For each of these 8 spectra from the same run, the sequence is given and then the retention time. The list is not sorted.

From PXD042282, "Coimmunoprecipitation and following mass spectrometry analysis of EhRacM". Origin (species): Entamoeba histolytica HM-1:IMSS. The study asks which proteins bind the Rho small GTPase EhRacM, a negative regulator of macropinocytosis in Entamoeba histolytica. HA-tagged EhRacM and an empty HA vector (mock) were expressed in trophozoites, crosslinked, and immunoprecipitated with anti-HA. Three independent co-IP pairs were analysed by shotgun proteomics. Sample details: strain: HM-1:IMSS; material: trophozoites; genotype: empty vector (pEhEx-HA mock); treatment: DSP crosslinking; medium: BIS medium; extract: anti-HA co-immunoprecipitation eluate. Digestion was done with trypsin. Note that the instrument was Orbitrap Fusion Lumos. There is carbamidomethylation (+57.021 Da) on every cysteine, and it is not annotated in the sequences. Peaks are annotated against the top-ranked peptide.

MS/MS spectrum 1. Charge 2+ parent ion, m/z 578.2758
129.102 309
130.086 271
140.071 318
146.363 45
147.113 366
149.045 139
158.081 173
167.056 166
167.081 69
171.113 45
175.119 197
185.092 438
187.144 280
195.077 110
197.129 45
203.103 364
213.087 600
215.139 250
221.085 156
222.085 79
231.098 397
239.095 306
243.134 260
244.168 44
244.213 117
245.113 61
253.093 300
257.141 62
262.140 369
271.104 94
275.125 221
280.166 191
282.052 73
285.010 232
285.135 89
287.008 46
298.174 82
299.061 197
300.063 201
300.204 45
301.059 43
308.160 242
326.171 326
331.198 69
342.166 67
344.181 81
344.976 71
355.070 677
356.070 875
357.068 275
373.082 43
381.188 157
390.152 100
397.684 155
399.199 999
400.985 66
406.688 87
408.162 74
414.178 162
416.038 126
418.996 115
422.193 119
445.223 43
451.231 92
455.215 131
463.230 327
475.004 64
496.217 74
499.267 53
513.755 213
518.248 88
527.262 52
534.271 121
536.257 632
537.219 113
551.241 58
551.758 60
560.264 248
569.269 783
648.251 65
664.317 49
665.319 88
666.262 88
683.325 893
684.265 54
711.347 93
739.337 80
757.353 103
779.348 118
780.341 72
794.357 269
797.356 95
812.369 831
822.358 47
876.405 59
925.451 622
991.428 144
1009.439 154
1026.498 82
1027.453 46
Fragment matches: 147.113 (y1 +K), 262.140 (y2 +D), 399.199 (y3 +H), 536.257 (y4 +H), 683.325 (y5 +F), 342.166 (y5^2+), 812.369 (y6 +E), 406.688 (y6^2+), 925.451 (y7 +L), 463.230 (y7^2+), 1026.498 (y8 +T), 513.755 (y8^2+), 231.098 (b2 +ET), 344.181 (b3 +L), 757.353 (b6 +EFH), 1009.439 (b8 +HD), 129.102 (y1-H2O), 130.086 (y1-NH3), 245.113 (y2-NH3), 381.188 (y3-H2O), 518.248 (y4-H2O), 665.319 (y5-H2O), 794.357 (y6-H2O), 397.684 (y6-H2O^2+), 213.087 (b2-H2O), 326.171 (b3-H2O), 455.215 (b4-H2O), 739.337 (b6-H2O), 876.405 (b7-H2O), 991.428 (b8-H2O), 496.217 (b8-H2O^2+), 203.103 (a2), 569.269 (precursor-H2O^2+), 187.144 (internal TL-CO), 197.129 (internal TL-H2O), 215.139 (internal TL), 243.134 (internal LE), 253.093 (internal HD), 257.141 (internal FH-CO), 275.125 (internal HH), 285.135 (internal FH), 390.152 (internal HHD), 414.178 (internal EFH), 422.193 (internal FHH), 527.262 (internal LEFH), 537.219 (internal FHHD)
Candidate peptides:
  ETLEFHHDK (99%)
RT: 27.2 min

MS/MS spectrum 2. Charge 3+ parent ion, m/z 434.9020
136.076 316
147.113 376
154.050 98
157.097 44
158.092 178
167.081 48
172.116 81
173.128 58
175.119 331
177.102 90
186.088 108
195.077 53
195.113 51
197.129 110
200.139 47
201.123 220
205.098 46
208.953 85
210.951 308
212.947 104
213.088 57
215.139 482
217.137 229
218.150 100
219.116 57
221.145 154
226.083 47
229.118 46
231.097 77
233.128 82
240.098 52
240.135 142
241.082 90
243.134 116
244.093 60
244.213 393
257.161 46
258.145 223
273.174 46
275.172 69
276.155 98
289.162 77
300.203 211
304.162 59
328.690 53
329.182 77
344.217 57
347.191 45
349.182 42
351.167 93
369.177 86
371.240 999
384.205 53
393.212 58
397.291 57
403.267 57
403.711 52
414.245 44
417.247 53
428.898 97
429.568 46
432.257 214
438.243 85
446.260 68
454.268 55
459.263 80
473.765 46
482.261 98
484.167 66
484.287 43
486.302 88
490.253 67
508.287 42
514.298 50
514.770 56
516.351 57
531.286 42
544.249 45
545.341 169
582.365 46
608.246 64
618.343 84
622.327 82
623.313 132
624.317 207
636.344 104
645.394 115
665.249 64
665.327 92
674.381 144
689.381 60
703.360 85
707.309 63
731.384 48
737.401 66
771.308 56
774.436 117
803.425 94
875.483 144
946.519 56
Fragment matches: 147.113 (y1 +K), 275.172 (y2 +Q), 403.267 (y3 +K), 516.351 (y4 +I), 645.394 (y5 +E), 774.436 (y6 +E), 875.483 (y7 +T), 438.243 (y7^2+), 946.519 (y8 +A), 473.765 (y8^2+), 243.134 (b2 +LE), 514.770 (b9^2+), 257.161 (y2-H2O), 258.145 (y2-NH3), 215.139 (a2), 329.182 (a3), 428.898 (precursor-H2O^3+)
Candidate peptides:
  LENATEEIKQK (99%)
RT: 28.9 min

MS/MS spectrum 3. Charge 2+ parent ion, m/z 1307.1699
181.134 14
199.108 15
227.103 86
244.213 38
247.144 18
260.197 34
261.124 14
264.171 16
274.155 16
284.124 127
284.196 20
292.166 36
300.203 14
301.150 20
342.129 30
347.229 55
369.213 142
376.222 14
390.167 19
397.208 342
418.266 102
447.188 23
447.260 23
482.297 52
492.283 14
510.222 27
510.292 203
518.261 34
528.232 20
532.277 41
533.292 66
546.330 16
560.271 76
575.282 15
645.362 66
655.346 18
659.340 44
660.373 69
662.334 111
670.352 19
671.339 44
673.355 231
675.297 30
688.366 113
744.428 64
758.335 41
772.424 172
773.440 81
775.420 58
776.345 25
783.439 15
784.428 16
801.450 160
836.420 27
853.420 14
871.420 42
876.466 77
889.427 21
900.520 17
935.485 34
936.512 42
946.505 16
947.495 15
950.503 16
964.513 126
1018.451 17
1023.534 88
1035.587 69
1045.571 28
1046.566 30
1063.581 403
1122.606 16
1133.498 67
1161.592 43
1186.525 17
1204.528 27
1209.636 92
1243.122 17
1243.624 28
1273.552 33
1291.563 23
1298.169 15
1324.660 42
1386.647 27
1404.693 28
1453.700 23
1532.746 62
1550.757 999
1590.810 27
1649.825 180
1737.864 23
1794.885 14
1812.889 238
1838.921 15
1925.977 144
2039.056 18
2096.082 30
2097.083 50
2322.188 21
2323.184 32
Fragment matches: 260.197 (y2 +IK), 347.229 (y3 +S), 418.266 (y4 +A), 533.292 (y5 +D), 662.334 (y6 +E), 775.420 (y7 +I), 876.466 (y8 +T), 1023.534 (y9 +F), 1122.606 (y10 +V), 1209.636 (y11 +S), 1324.660 (y12 +D), 1453.700 (y13 +E), 1550.757 (y14 +P), 1649.825 (y15 +V), 1812.889 (y16 +Y), 1925.977 (y17 +I), 2039.056 (y18 +I), 2096.082 (y19 +G), 2322.188 (y21 +PE), 1161.592 (y21^2+), 1243.122 (y22^2+ +Y), 292.166 (b2 +KY), 518.261 (b4 +PE), 575.282 (b5 +G), 688.366 (b6 +I), 801.450 (b7 +I), 964.513 (b8 +Y), 1063.581 (b9 +V), 1404.693 (b12 +PED), 1590.810 (b14 +SV), 1737.864 (b15 +F), 1838.921 (b16 +T), 1532.746 (y14-H2O), 1794.885 (y16-H2O), 274.155 (b2-H2O), 670.352 (b6-H2O), 671.339 (b6-NH3), 783.439 (b7-H2O), 784.428 (b7-NH3), 946.505 (b8-H2O), 947.495 (b8-NH3), 1045.571 (b9-H2O), 264.171 (a2), 660.373 (a6), 936.512 (a8), 1035.587 (a9), 1298.169 (precursor-H2O^2+), 199.108 (internal PE-CO), 227.103 (internal PE), 247.144 (internal VF), 261.124 (internal YP), 284.124 (internal PEG), 284.196 (internal GII), 342.129 (internal PED), 376.222 (internal IYV), 390.167 (internal YPE), 397.208 (internal PEGI), 447.188 (internal YPEG), 447.260 (internal GIIY), 510.292 (internal PEGII), 528.232 (internal PEDSV), 673.355 (internal PEGIIY), 675.297 (internal PEDSVF), 1046.566 (b9-H2O isotope), 1243.624 (y22^2+ isotope), 2097.083 (y19 isotope), 2323.184 (y21 isotope)
Candidate peptides:
  KYPEGIIYVPEDSVFTIEDASIK (99%)
RT: 80.1 min

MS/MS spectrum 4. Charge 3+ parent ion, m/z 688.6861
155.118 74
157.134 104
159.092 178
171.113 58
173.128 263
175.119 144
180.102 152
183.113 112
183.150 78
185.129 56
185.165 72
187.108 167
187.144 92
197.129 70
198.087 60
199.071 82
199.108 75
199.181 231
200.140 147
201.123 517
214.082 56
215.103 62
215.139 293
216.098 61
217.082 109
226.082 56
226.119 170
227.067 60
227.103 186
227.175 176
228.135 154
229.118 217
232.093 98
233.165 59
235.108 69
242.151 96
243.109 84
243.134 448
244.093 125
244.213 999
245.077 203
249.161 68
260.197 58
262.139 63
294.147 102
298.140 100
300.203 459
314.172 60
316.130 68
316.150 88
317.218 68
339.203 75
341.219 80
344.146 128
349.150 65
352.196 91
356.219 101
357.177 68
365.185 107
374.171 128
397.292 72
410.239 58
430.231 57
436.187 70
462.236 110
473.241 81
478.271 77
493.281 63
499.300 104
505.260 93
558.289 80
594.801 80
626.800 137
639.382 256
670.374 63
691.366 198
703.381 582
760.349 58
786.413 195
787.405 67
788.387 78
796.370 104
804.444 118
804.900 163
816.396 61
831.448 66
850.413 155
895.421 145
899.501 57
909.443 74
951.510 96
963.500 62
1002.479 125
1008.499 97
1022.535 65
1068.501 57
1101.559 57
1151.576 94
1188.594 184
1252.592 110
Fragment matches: 294.147 (y2 +M(ox)K), 365.185 (y3 +A), 478.271 (y4 +L), 703.381 (y6 +PQ), 352.196 (y6^2+), 850.413 (y7 +M(ox)), 963.500 (y8 +L), 243.134 (b2 +IE), 314.172 (b3 +A), 786.413 (b7), 1002.479 (b9 +TD), 1101.559 (b10 +V), 639.382 (y6-CH4SO), 899.501 (y8-CH4SO), 215.139 (a2)
Candidate peptides:
  IEAPEFVTDVLM(ox)PQLAM(ox)K (99%)
RT: 83.2 min

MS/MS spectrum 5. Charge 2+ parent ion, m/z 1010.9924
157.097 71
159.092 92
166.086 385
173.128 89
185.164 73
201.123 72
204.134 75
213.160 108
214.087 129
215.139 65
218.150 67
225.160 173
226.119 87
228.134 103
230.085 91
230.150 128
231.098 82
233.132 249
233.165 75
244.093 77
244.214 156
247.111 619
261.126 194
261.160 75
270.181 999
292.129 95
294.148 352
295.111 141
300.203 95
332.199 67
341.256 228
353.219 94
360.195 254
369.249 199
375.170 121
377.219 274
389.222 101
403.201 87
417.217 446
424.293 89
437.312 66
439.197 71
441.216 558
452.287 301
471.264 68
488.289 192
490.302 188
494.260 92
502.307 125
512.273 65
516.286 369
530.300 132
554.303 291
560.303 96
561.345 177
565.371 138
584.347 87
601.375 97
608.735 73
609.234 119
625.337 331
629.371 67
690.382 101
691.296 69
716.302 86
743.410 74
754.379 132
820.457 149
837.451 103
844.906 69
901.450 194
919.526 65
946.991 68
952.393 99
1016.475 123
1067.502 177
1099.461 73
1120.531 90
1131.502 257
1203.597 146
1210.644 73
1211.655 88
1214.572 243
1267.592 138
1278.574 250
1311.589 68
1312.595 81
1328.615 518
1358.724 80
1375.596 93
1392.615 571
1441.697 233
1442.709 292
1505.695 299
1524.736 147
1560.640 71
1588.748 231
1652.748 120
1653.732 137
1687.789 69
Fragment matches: 294.148 (y2 +M(ox)K), 441.216 (y3 +F), 554.303 (y4 +L), 625.337 (y5 +A), 754.379 (y6 +E), 901.450 (y7 +F), 1016.475 (y8 +D), 1131.502 (y9 +D), 1278.574 (y10 +F), 1392.615 (y11 +N), 1505.695 (y12 +I), 1652.748 (y13 +M(ox)), 157.097 (b2 +VG), 270.181 (b3 +I), 369.249 (b4 +V), 516.286 (b5 +M(ox)), 629.371 (b6 +I), 743.410 (b7 +N), 1120.531 (b10 +FDD), 1267.592 (b11 +F), 230.150 (y2-CH4SO), 377.219 (y3-CH4SO), 490.302 (y4-CH4SO), 690.382 (y6-CH4SO), 837.451 (y7-CH4SO), 1067.502 (y9-CH4SO), 1214.572 (y10-CH4SO), 1328.615 (y11-CH4SO), 1375.596 (y11-NH3), 1441.697 (y12-CH4SO), 452.287 (b5-CH4SO), 565.371 (b6-CH4SO), 1203.597 (b11-CH4SO), 341.256 (a4), 488.289 (a5), 601.375 (a6), 332.199 (internal ALF), 360.195 (internal IVM(ox)), 375.170 (internal M(ox)IN), 417.217 (internal GIVM(ox)), 1442.709 (y12-CH4SO isotope)
Candidate peptides:
  VGIVM(ox)INFDDFEALFM(ox)K (99%)
RT: 90.9 min

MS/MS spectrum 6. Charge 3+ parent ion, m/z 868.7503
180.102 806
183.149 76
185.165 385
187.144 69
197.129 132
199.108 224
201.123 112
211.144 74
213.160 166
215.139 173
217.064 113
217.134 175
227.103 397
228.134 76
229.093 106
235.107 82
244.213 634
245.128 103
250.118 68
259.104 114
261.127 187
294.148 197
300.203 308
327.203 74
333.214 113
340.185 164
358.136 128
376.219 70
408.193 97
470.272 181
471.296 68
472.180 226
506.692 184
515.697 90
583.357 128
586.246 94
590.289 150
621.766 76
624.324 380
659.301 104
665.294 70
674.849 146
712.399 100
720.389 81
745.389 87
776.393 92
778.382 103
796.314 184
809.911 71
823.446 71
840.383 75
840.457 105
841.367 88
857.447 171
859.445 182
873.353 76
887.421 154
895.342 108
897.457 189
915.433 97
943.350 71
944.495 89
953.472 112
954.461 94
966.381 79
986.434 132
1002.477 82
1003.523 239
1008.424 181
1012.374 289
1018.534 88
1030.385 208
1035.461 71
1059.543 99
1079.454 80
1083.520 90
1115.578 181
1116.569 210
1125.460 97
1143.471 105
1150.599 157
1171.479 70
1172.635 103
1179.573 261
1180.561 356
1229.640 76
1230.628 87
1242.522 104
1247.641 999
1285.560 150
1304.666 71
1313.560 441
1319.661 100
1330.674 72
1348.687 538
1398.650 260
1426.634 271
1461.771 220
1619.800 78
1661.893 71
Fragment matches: 333.214 (y3 +SVK), 470.272 (y4 +H), 583.357 (y5 +L), 712.399 (y6 +E), 840.457 (y7 +Q), 1003.523 (y8 +Y), 1150.599 (y9 +F), 1247.641 (y10 +P), 624.324 (y10^2+), 1348.687 (y11 +T), 674.849 (y11^2+), 1461.771 (y12 +I), 1661.893 (y14 +SL), 261.127 (b2 +LM(ox)), 796.314 (b7), 943.350 (b8 +M(ox)), 1030.385 (b9 +S), 1143.471 (b10 +L), 1229.640 (y10-H2O), 1330.674 (y11-H2O), 197.129 (b2-CH4SO), 966.381 (b9-CH4SO), 1012.374 (b9-H2O), 1125.460 (b10-H2O), 408.193 (internal PFY), 665.294 (internal PFYQE), 778.382 (internal PFYQEL)
Candidate peptides:
  LM(ox)GDDTFM(ox)SLITPFYQELHSVK (99%)
Another precursor seems to contribute: VINNEFGIVEGLM(ox)TTIHATTATQK/3 at m/z 868.78, with 213.160 (b2), 327.203 (b3), 376.219 (y3), 720.389 (y7), 857.447 (y8), 1115.578 (b10), 1319.661 (y12)
RT: 86.6 min

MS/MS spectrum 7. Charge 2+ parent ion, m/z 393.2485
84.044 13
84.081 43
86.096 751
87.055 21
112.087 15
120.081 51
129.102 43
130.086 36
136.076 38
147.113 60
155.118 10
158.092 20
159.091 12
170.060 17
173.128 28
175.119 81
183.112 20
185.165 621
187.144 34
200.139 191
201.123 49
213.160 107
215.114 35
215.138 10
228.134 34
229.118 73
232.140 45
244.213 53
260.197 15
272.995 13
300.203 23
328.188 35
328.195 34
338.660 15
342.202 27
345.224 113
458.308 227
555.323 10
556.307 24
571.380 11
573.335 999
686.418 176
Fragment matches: 175.119 (y1 +R), 232.140 (y2 +G), 345.224 (y3 +I), 458.308 (y4 +I), 573.335 (y5 +D), 686.418 (y6 +I), 213.160 (b2 +VI), 328.188 (b3 +D), 158.092 (y1-NH3), 215.114 (y2-NH3), 328.195 (y3-NH3), 555.323 (y5-H2O), 556.307 (y5-NH3), 185.165 (a2), 201.123 (internal ID-CO), 229.118 (internal ID), 342.202 (internal IDI), 86.096 (imm. L/I), 112.087 (imm. R-NH3)
Candidate peptides:
  VIDIIGR (99%)
RT: 51.9 min

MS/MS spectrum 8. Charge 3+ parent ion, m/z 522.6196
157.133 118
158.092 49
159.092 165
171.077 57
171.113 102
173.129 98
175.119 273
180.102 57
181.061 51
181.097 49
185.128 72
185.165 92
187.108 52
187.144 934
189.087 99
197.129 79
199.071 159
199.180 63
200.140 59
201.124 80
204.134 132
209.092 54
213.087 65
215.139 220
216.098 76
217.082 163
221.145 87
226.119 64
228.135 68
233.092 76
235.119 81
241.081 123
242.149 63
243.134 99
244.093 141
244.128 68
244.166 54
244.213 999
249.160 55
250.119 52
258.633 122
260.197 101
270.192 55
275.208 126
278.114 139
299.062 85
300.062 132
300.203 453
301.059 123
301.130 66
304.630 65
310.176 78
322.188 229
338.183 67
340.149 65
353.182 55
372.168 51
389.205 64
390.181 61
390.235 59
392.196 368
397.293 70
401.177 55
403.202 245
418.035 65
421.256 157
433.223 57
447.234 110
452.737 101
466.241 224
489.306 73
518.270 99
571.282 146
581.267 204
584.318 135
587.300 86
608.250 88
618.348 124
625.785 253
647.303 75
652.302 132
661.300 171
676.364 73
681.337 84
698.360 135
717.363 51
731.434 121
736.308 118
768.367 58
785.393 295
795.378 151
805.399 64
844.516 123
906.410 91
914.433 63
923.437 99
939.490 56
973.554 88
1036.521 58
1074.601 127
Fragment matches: 275.208 (y2 +KK), 390.235 (y3 +D), 489.306 (y4 +V), 618.348 (y5 +E), 731.434 (y6 +L), 844.516 (y7 +L), 973.554 (y8 +E), 1074.601 (y9 +T), 676.364 (y11^2+ +YN), 215.139 (b2 +TI), 187.108 (y3-NH3^2+), 197.129 (b2-H2O), 187.144 (a2)
Candidate peptides:
  TIYNTELLEVDKK (99%)
RT: 55.8 min